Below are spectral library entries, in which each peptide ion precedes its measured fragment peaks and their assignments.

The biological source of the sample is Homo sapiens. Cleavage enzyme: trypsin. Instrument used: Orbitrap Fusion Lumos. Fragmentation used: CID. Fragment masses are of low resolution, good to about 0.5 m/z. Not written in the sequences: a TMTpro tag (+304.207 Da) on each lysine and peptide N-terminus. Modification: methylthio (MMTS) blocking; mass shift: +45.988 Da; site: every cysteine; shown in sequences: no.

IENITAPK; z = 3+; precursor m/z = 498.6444
[237.11, 0.017]
[274.76, 0.613] <y2²⁺>
[294.67, 0.014]
[310.36, 0.054] <y3²⁺>
[371.44, 0.027]
[380.81, 0.035]
[406.90, 0.058]
[409.37, 0.013]
[416.30, 0.038]
[417.19, 0.016]
[429.32, 0.031] <b5-H2O²⁺>
[430.23, 0.059]
[434.18, 0.016]
[438.31, 0.095] <b5²⁺>
[448.98, 0.013]
[450.14, 0.018]
[451.44, 0.135] <y1>
[452.30, 0.020] <y1 13C>
[455.35, 0.025]
[459.75, 0.026]
[462.61, 0.014]
[464.20, 0.047]
[464.83, 0.706] <b6-H2O²⁺>
[465.43, 0.260]
[466.42, 0.016]
[468.01, 0.026]
[473.16, 0.031]
[473.89, 1.000] <b6²⁺>
[474.70, 0.048]
[475.76, 0.041]
[476.79, 0.130]
[477.94, 0.017]
[480.50, 0.028]
[483.06, 0.013]
[484.71, 0.555]
[485.36, 0.013]
[486.78, 0.071]
[489.18, 0.038]
[489.89, 0.146]
[491.30, 0.035]
[492.75, 0.165] <prec-H2O³⁺>
[506.21, 0.026]
[507.65, 0.015]
[522.36, 0.021] <b7²⁺>
[546.35, 0.021]
[547.40, 0.051] <b2>
[548.37, 0.967] <y2>
[549.37, 0.175] <y2 13C>
[556.56, 0.069]
[565.34, 0.013]
[588.30, 0.016]
[609.15, 0.028]
[613.55, 0.017]
[619.36, 0.013]
[662.37, 0.019]
[697.58, 0.057]
[760.35, 0.127]
[841.44, 0.014]
[858.56, 0.013]
[859.44, 0.626]
[860.41, 0.035]
[875.51, 0.016] <b5>
[946.57, 0.174] <b6>
[947.52, 0.074]
ID confidence: 0.95

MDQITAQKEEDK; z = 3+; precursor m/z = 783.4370
[420.82, 0.125]
[451.35, 0.466] <y1>
[455.35, 0.094]
[551.37, 0.210] <b2>
[566.37, 0.150] <y2>
[603.40, 0.117]
[605.44, 0.076]
[608.41, 0.084]
[614.38, 0.080]
[628.76, 0.120]
[660.45, 0.340]
[661.22, 0.089]
[679.36, 0.102] <b3>
[684.39, 0.092]
[692.71, 0.127]
[698.33, 0.151]
[706.02, 0.085]
[733.74, 0.076]
[743.14, 0.225]
[748.07, 0.106]
[750.34, 0.077]
[758.20, 0.326]
[763.13, 0.262] <b8²⁺>
[765.58, 0.075]
[767.61, 0.115]
[771.75, 0.091]
[772.69, 0.083]
[774.33, 0.226]
[775.34, 0.073]
[799.53, 0.073]
[807.52, 0.081] <y4-NH3>
[824.49, 0.113] <y4>
[827.48, 0.104] <b9²⁺>
[834.56, 0.096]
[840.58, 0.293]
[841.59, 0.151]
[842.46, 0.075]
[860.40, 0.088]
[891.99, 0.148] <b10²⁺>
[893.44, 0.072] <b5>
[899.53, 0.233] <y10²⁺>
[940.69, 0.091] <b11-H2O²⁺>
[949.39, 0.468] <b11²⁺>
[950.01, 0.181]
[958.80, 0.097]
[961.58, 0.072]
[962.46, 0.078]
[990.56, 0.088]
[1047.04, 0.193]
[1058.72, 0.189]
[1059.87, 0.136]
[1060.61, 0.151]
[1085.87, 0.199]
[1087.02, 0.137]
[1087.74, 0.086]
[1093.92, 0.081]
[1094.78, 0.792]
[1095.76, 0.877]
[1096.76, 1.000]
[1097.81, 0.259]
[1109.76, 0.097]
[1111.66, 0.089]
[1336.81, 0.072]
[1405.70, 0.086]
ID confidence: 0.99

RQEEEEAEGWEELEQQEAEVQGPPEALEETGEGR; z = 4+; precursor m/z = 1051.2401
[519.29, 0.079] <y5>
[588.85, 0.070] <b7²⁺>
[643.04, 0.582] <y12²⁺>
[643.95, 0.156]
[648.32, 0.099] <y6>
[653.47, 0.136] <b8²⁺>
[671.53, 0.354] <y13²⁺>
[672.38, 0.076]
[735.74, 0.140]
[775.09, 0.297] <b10²⁺>
[776.01, 0.077]
[777.42, 0.141] <y7>
[785.13, 0.142] <y15²⁺>
[812.40, 0.101]
[836.11, 0.099]
[839.68, 0.282] <b11²⁺>
[849.69, 0.075] <y16²⁺>
[879.25, 0.118]
[885.12, 0.075] <y17²⁺>
[890.46, 0.089] <y8>
[891.54, 0.067]
[904.17, 0.152] <b12²⁺>
[904.91, 0.067]
[906.04, 0.069]
[912.12, 0.155]
[960.78, 0.406] <b13²⁺>
[961.52, 0.155] <y9>
[967.88, 0.070]
[968.95, 0.070]
[969.93, 0.069]
[973.90, 1.000]
[974.81, 0.128]
[994.01, 0.074]
[995.67, 0.065]
[997.14, 0.068]
[1025.30, 0.468] <b14²⁺>
[1026.15, 0.203]
[1034.00, 0.237]
[1035.80, 0.084]
[1089.25, 0.195] <b15²⁺>
[1090.24, 0.110]
[1153.81, 0.181]
[1187.56, 0.082] <y11>
[1217.84, 0.244] <b17²⁺>
[1218.67, 0.102]
[1253.34, 0.262] <b18²⁺>
[1254.22, 0.152]
[1284.59, 0.395] <y12>
[1285.67, 0.263] <y12 13C>
[1286.61, 0.116]
[1317.91, 0.460] <b19²⁺>
[1318.77, 0.401]
[1341.64, 0.470] <y13>
[1342.61, 0.349] <y13 13C>
[1343.71, 0.161]
[1367.45, 0.444] <b20²⁺>
[1368.27, 0.196]
[1431.48, 0.609] <b21²⁺>
[1432.25, 0.629]
[1460.01, 0.615] <b22²⁺>
[1460.81, 0.550]
[1469.73, 0.136] <y14>
[1470.68, 0.117] <y14 13C>
[1471.71, 0.075]
ID confidence: 0.99